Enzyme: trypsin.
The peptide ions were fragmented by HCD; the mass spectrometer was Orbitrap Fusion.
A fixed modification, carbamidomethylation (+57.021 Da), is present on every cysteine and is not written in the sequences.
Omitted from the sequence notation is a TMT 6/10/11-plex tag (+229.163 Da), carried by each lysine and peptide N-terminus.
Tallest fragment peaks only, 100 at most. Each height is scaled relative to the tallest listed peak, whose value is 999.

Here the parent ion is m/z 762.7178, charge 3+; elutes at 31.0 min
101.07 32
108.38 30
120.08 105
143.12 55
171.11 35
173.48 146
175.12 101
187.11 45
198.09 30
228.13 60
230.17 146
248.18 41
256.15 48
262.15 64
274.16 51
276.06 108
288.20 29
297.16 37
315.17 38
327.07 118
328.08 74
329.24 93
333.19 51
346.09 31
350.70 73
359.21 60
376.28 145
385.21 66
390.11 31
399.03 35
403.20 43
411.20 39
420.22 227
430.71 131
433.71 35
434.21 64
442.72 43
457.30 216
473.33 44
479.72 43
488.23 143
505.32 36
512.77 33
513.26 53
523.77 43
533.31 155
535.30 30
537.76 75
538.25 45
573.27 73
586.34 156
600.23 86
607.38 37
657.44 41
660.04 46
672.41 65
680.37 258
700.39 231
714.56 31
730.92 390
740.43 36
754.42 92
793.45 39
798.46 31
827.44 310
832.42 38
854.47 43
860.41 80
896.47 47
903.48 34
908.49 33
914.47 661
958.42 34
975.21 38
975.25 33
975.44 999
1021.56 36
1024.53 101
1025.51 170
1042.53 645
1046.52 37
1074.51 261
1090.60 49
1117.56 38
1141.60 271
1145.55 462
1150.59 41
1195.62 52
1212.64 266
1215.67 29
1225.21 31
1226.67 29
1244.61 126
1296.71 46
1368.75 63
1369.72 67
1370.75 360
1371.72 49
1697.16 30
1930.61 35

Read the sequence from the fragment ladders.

The precursor sits at m/z 762.7178 with charge 3+, so the neutral mass is 2285.132 Da.

The y-ion series, read from the C-terminus, with a start of 19.018 (water plus a proton):
y1 175.12: +156.10 = R
y2 262.15: +87.03 = S
y3 333.19: +71.04 = A
y4 420.22: +87.03 = S
y5 533.31: +113.09 = L/I
y6 680.37: +147.06 = F
y7 827.44: +147.07 = F
y8 914.47: +87.03 = S
y9 1042.53: +128.06 = Q
y10 1141.60: +99.07 = V
y11 1212.64: +71.04 = A
Subtract the last y ion from the whole peptide (MH+): 1073.50 = a stretch of undetermined residues

Start at 1.007 (a proton) and follow the b series from the N-terminus:
b1 329.24: +328.23 = V with the terminal +229.16
b2 457.30: +128.06 = Q
b3 586.34: +129.04 = E
b4 700.39: +114.05 = N
b5 860.41: +160.02 = C(+57.02)
b6 975.44: +115.03 = D
b7 1074.51: +99.07 = V
b8 1145.55: +71.04 = A
b9 1244.61: +99.06 = V

The peptide VQENCDVAVQSFFISASR is the match, with a theoretical mass of 2285.131 Da. Note that the steps do not separate L from I.

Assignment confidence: secure
Fragment ions: Q immonium (101.07), F immonium (120.08), int VA-CO (143.12), int VA (171.11), y1 (175.12), int VQ (228.13), cleaved tag (230.17), y2 (262.15), int CD (276.06), int VQS-H2O (297.16), int VQS (315.17), b1 (329.24), y3 (333.19), int DVAV (385.21), int NCD (390.11), y4-NH3 (403.20), y4 (420.22), b2 (457.30), y9-H2O++ (512.77), y5 (533.31), b3 (586.34), y6 (680.37), b4 (700.39), y7 (827.44), a5 (832.42), b5 (860.41), y8 (914.47), b6-NH3 (958.42), b6 (975.44), y9-H2O (1024.53), y9-NH3 (1025.51), y9 (1042.53), b7 (1074.51), a8 (1117.56), y10 (1141.60), b8 (1145.55), y11-NH3 (1195.62), y11 (1212.64), b9 (1244.61)